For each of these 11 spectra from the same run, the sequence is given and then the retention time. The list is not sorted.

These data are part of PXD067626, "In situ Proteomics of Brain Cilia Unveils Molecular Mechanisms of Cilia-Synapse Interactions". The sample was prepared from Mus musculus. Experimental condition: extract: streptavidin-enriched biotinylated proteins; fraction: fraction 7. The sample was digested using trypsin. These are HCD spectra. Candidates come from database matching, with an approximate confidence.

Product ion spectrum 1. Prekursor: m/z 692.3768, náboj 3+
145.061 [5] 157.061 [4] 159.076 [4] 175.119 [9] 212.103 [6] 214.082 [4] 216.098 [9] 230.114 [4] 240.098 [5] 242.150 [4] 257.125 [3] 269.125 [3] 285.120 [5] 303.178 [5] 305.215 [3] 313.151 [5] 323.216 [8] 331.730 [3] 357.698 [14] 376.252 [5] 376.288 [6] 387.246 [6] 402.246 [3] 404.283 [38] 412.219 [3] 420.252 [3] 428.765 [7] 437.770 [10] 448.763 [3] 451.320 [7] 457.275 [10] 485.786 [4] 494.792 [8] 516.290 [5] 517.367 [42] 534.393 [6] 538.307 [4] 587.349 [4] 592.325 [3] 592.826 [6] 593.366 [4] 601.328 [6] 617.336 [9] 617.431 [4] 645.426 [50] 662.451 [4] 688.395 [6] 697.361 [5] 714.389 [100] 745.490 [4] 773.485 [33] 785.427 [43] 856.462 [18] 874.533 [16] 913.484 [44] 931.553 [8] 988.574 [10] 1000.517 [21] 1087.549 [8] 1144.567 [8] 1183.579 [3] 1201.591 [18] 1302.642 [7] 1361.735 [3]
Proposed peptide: [TMTpro]-VLQQTGGSSGAAPTNVQR
ID confidence: 0.99
Fragment assignments: internal GS = 145.061, internal TG = 159.076, y1 = 175.119, internal QT-H2O = 212.103, internal TN = 216.098, internal QT = 230.114, internal LQ = 242.150, internal QQ = 257.125, y2 = 303.178, cleaved tag = 305.215, internal PTN = 313.151, y6 2+ = 357.698, a1 = 376.288, y3 = 402.246, b1 = 404.283, internal PTNV = 412.219, y4 = 516.290, b2 = 517.367, y5 = 617.336, a3 = 617.431, b3 = 645.426, y6-NH3 = 697.361, y6 = 714.389, a4 = 745.490, b4 = 773.485, y7 = 785.427, y8 = 856.462, b5 = 874.533, y9 = 913.484, b6 = 931.553, b7 = 988.574, y10 = 1000.517, y11 = 1087.549, y12 = 1144.567, y13-H2O = 1183.579, y13 = 1201.591, y14 = 1302.642, b12 = 1361.735
Retention time: 30.2 min

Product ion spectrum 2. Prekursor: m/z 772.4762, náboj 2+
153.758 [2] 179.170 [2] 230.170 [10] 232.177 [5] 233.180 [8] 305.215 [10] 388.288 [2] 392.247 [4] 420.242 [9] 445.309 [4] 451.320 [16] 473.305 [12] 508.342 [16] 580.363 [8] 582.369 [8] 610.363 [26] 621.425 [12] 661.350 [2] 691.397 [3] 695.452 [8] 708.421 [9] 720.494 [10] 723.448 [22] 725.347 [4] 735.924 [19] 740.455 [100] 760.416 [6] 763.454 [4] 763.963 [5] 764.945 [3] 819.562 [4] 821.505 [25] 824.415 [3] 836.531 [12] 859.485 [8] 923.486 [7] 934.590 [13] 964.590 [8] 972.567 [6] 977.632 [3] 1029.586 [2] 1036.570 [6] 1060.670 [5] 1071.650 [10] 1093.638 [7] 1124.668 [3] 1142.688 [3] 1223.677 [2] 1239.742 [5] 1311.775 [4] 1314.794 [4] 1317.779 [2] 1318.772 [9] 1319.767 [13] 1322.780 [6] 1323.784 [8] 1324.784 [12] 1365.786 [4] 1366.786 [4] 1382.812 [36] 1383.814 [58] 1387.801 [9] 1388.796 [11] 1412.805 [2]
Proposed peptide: [TMTpro]-PAHILQEK[TMTpro]
ID confidence: 0.99
Fragment assignments: cleaved tag = 305.215, a2 = 445.309, y1 = 451.320, b2 = 473.305, y2 = 580.363, a3 = 582.369, b3 = 610.363, y3-NH3 = 691.397, a4 = 695.452, y3 = 708.421, b4 = 723.448, prec-NH3 2+ = 763.963, y4 = 821.505, b5 = 836.531, y5 = 934.590, b6 = 964.590, y6 = 1071.650, b7 = 1093.638, y7-H2O = 1124.668, y7 = 1142.688
Retention time: 39.9 min

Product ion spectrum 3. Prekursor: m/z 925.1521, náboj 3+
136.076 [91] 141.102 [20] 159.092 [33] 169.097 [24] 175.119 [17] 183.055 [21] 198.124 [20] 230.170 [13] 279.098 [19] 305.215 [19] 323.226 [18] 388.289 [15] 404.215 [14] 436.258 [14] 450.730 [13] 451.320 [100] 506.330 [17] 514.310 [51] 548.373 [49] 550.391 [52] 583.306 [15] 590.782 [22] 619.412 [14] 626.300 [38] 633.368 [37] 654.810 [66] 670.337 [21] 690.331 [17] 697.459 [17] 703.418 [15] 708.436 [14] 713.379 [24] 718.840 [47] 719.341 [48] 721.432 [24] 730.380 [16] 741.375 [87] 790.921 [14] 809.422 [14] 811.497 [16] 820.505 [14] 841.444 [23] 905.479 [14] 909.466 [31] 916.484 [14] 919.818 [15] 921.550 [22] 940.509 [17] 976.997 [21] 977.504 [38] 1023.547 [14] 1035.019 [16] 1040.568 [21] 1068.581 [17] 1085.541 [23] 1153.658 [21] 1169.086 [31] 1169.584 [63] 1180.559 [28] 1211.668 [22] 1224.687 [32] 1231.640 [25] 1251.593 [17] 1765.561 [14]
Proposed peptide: [TMTpro]-NSHSSTFDAGAGIALNDNFVK[TMTpro]
ID confidence: 0.99
Fragment assignments: cleaved tag = 305.215, b6-H2O 2+ = 450.730, y1 = 451.320, y2 = 550.391, b8 2+ = 590.782, b9 2+ = 626.300, b10 2+ = 654.810, b11 2+ = 690.331, y3 = 697.459, b12 2+ = 718.840, b12 2+ 13C = 719.341, b4 = 730.380, y4 = 811.497, y6-NH3 = 1023.547, y6 = 1040.568, y7 = 1153.658, y20-H2O 2+ = 1169.086, y20-NH3 2+ = 1169.584, b8 = 1180.559, y8 = 1224.687, b9 = 1251.593
Retention time: 67.8 min

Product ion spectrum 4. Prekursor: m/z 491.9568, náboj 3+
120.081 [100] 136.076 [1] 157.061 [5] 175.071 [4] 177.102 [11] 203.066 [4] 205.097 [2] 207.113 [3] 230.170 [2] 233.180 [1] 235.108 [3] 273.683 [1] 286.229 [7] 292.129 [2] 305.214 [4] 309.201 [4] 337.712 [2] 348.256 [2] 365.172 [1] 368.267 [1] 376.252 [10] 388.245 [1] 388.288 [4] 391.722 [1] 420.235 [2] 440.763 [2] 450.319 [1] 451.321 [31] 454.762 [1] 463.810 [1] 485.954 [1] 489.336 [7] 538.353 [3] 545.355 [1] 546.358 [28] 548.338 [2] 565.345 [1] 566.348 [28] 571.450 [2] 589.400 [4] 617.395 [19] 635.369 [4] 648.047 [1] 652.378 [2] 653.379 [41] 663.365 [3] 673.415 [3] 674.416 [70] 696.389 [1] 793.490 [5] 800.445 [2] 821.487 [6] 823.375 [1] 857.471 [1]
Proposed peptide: [TMTpro]-ALGAGFSDK[TMTpro]
ID confidence: 0.99
Fragment assignments: F immonium = 120.081, internal SD-CO = 175.071, internal GF-CO = 177.102, internal SD = 203.066, internal GF = 205.097, internal FS-CO = 207.113, internal FS = 235.108, internal GFS = 292.129, cleaved tag = 305.214, a1 = 348.256, b1 = 376.252, y4-H2O 2+ = 391.722, y5-H2O 2+ = 420.235, y1 = 451.321, prec-H2O 3+ = 485.954, b2 = 489.336, b3 = 546.358, y2-H2O = 548.338, y2 = 566.348, a4 = 589.400, b4 = 617.395, y3-H2O = 635.369, y3 = 653.379, b5 = 674.416, a6 = 793.490, y4 = 800.445, b6 = 821.487, y5 = 857.471
Retention time: 44.6 min

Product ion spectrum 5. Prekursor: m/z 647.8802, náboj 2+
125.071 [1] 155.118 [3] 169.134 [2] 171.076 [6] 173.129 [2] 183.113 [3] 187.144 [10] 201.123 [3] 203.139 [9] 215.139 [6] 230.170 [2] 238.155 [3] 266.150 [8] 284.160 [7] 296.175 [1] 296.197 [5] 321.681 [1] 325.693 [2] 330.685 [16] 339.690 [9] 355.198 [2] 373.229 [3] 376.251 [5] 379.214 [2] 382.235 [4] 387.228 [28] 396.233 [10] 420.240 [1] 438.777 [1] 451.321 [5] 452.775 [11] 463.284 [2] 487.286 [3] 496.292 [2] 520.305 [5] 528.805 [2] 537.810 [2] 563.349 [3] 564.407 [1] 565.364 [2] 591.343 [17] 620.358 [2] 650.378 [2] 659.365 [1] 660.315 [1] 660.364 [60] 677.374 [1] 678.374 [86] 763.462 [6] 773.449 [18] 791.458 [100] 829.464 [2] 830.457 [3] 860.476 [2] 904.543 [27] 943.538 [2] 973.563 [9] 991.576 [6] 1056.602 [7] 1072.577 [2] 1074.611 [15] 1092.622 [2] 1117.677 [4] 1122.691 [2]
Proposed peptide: [TMTpro]-ASGASILSTLA
ID confidence: 0.99
Fragment assignments: internal SI-CO = 173.129, internal SI-H2O = 183.113, internal TL-CO = 187.144, internal SI = 201.123, y2 = 203.139, internal TL = 215.139, b1 = 376.251, b2 = 463.284, b3 = 520.305, a4 = 563.349, b4 = 591.343, a5 = 650.378, b5-H2O = 660.364, b5 = 678.374, a6 = 763.462, b6-H2O = 773.449, b6 = 791.458, b7 = 904.543, b8-H2O = 973.563, b8 = 991.576, b9-H2O = 1074.611, b9 = 1092.622
Retention time: 73.0 min

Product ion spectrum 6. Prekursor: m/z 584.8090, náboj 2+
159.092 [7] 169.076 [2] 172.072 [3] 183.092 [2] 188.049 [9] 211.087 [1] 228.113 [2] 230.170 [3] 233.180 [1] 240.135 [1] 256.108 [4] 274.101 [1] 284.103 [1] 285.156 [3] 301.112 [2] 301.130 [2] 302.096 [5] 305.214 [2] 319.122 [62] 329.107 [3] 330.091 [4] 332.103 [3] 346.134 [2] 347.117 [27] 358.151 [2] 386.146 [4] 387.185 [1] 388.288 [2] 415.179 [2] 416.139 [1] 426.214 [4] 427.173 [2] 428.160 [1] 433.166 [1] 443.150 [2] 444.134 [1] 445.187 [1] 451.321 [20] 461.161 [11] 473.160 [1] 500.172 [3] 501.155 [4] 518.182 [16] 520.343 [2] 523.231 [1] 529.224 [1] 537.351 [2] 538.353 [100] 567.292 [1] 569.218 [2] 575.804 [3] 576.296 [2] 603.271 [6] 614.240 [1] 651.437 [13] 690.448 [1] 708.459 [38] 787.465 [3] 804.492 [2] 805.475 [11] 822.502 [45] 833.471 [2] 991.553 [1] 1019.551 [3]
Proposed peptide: C[Carbamidomethyl]WNGISK[TMTpro]
ID confidence: 0.99
Fragment assignments: W immonium = 159.092, internal NG = 172.072, internal NGI = 285.156, internal WN = 301.130, cleaved tag = 305.214, a2 = 319.122, b2-H2O = 329.107, b2 = 347.117, internal WNG = 358.151, a3 = 433.166, b3-H2O = 443.150, b3-NH3 = 444.134, y1 = 451.321, b3 = 461.161, b4-H2O = 500.172, b4-NH3 = 501.155, b4 = 518.182, y2-H2O = 520.343, y2 = 538.353, prec-H2O 2+ = 575.804, prec-NH3 2+ = 576.296, b5-NH3 = 614.240, y3 = 651.437, y4-H2O = 690.448, y4 = 708.459, y5-H2O = 804.492, y5-NH3 = 805.475, y5 = 822.502, y6-NH3 = 991.553
Retention time: 26.2 min

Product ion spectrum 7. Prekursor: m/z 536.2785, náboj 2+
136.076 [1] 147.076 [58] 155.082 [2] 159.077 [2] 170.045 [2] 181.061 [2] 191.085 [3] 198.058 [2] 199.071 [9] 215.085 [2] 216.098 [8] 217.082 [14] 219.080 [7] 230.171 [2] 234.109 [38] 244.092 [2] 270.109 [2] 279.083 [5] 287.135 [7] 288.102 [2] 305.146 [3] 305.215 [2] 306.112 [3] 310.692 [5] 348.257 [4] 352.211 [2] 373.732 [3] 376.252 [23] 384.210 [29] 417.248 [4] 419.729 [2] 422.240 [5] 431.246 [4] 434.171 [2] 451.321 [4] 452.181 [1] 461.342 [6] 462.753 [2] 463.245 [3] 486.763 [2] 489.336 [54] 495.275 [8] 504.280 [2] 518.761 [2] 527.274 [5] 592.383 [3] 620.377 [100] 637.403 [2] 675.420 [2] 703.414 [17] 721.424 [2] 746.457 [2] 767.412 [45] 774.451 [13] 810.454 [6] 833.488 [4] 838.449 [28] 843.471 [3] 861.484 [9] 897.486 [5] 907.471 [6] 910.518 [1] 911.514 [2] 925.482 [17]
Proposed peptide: [TMTpro]-AIMM[Oxidation]ASQ
ID confidence: 0.99
Fragment assignments: y1 = 147.076, internal AS = 159.077, internal M[Oxidation]A-CO = 191.085, y2-H2O = 216.098, y2-NH3 = 217.082, internal M[Oxidation]A = 219.080, y2 = 234.109, internal MM[Oxidation] = 279.083, y3-H2O = 287.135, internal M[Oxidation]AS-H2O = 288.102, y3 = 305.146, cleaved tag = 305.215, internal M[Oxidation]AS = 306.112, a1 = 348.257, b1 = 376.252, y4-H2O = 434.171, y4 = 452.181, a2 = 461.342, b2 = 489.336, prec-CH4SO 2+ = 504.280, prec-H2O 2+ = 527.274, a3 = 592.383, b3 = 620.377, b4-CH4SO = 703.414, b4 = 767.412, b5-CH4SO = 774.451, a5 = 810.454, b5 = 838.449, b6-CH4SO = 861.484, a6 = 897.486, b6-H2O = 907.471, b6 = 925.482
Retention time: 29.0 min

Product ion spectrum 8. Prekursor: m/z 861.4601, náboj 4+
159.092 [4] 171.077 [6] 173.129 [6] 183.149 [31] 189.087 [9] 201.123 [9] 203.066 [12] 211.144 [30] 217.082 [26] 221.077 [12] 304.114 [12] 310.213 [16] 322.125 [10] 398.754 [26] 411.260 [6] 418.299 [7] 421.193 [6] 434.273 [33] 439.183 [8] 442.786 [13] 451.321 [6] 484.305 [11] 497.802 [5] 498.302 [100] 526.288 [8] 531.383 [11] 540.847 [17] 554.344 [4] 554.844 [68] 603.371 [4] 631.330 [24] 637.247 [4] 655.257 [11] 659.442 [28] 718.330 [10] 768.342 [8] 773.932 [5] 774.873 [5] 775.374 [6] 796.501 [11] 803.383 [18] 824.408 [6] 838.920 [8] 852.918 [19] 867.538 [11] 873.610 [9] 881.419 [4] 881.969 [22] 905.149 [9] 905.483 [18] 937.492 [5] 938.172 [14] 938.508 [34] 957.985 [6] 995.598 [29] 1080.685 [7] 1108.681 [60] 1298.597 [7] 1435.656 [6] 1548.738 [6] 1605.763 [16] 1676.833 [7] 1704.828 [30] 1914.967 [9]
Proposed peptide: [TMTpro]-LIQHAQIPPEDSEIITNMAHLGVPIVTDS
ID confidence: 0.99
Fragment assignments: internal VT-CO = 173.129, internal IP-CO = 183.149, internal SE-CO = 189.087, internal VT = 201.123, y2-H2O = 203.066, internal IP = 211.144, internal SE = 217.082, y2 = 221.077, y3-H2O = 304.114, internal VPI = 310.213, y3 = 322.125, b4 2+ = 398.754, internal PIVT = 411.260, b1 = 418.299, y4 = 421.193, b5 2+ = 434.273, internal PPED = 439.183, b6 2+ = 498.302, internal PIVTD = 526.288, b2 = 531.383, b7 2+ = 554.844, b8 2+ = 603.371, y6 = 631.330, internal PPEDSE = 655.257, b3 = 659.442, b11 2+ = 773.932, b4 = 796.501, b5 = 867.538, b13 2+ = 881.969, b22 3+ = 905.149, y17 2+ = 905.483, b23 3+ = 938.172, b14 2+ = 938.508, b6 = 995.598, a7 = 1080.685, b7 = 1108.681
Retention time: 82.2 min

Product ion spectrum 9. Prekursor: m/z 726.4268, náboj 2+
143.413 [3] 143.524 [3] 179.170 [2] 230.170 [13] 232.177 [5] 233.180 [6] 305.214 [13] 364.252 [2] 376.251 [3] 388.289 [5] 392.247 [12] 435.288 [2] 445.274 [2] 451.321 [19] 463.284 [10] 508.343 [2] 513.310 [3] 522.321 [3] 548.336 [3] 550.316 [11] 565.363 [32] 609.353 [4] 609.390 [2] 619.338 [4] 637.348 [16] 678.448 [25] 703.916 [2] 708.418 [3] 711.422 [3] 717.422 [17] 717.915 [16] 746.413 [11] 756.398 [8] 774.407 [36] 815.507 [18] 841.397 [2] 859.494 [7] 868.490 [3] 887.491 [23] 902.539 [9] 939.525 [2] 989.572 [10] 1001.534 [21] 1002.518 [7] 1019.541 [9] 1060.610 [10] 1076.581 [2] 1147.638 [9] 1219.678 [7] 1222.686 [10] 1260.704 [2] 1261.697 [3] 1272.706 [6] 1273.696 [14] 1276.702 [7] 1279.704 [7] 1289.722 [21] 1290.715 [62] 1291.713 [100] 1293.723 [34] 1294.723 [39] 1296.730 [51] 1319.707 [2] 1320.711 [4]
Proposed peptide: [TMTpro]-SASSHLNK[TMTpro]
ID confidence: 0.99
Fragment assignments: cleaved tag = 305.214, a1 = 364.252, b1 = 392.247, a2 = 435.288, b2-H2O = 445.274, y1 = 451.321, b2 = 463.284, a3 = 522.321, y2-NH3 = 548.336, b3 = 550.316, y2 = 565.363, a4 = 609.353, b4-H2O = 619.338, b4 = 637.348, y3 = 678.448, prec-H2O 2+ = 717.422, prec-NH3 2+ = 717.915, a5 = 746.413, b5-H2O = 756.398, b5 = 774.407, y4 = 815.507, a6 = 859.494, b6 = 887.491, y5 = 902.539, y6 = 989.572, b7 = 1001.534, y7 = 1060.610
Retention time: 12.6 min

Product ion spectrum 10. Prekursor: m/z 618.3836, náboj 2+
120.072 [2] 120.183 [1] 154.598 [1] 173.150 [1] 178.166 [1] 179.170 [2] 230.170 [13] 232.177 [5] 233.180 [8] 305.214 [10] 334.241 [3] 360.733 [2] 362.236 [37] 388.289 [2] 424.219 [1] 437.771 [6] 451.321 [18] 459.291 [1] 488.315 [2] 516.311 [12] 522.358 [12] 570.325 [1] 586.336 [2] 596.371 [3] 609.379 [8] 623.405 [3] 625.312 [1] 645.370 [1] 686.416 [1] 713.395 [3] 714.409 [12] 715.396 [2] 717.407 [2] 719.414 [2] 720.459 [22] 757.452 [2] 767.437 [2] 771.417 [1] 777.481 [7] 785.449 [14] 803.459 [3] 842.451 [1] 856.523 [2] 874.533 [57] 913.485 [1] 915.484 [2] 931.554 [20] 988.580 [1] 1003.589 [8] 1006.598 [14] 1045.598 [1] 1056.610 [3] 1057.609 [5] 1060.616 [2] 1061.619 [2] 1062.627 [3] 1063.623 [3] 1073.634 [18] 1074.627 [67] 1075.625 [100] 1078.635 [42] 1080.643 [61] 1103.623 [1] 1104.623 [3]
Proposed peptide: [TMTpro]-GPGPTAK[TMTpro]
ID confidence: 0.99
Fragment assignments: cleaved tag = 305.214, a1 = 334.241, y4 2+ = 360.733, b1 = 362.236, internal PGPTA = 424.219, y6 2+ = 437.771, y1 = 451.321, b2 = 459.291, a3 = 488.315, b3 = 516.311, y2 = 522.358, prec-H2O 2+ = 609.379, y3 = 623.405, a5 = 686.416, b5 = 714.409, y4 = 720.459, a6 = 757.452, b6-H2O = 767.437, y5 = 777.481, b6 = 785.449, y6-H2O = 856.523, y6 = 874.533
Retention time: 16.8 min

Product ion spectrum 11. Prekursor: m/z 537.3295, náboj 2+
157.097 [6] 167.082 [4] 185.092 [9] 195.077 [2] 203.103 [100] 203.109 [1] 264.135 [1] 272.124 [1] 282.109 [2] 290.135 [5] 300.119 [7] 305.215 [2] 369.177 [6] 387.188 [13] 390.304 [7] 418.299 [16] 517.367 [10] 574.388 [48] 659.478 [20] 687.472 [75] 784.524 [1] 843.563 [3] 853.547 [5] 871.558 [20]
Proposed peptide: [TMTpro]-IVGIPSPS
ID confidence: 0.99
Fragment assignments: internal VG = 157.097, y2-H2O = 185.092, y2 = 203.103, y3-H2O = 272.124, y3 = 290.135, cleaved tag = 305.215, y4-H2O = 369.177, y4 = 387.188, a1 = 390.304, b1 = 418.299, b2 = 517.367, b3 = 574.388, a4 = 659.478, b4 = 687.472, b5 = 784.524, a6 = 843.563, b6-H2O = 853.547, b6 = 871.558
Retention time: 61.4 min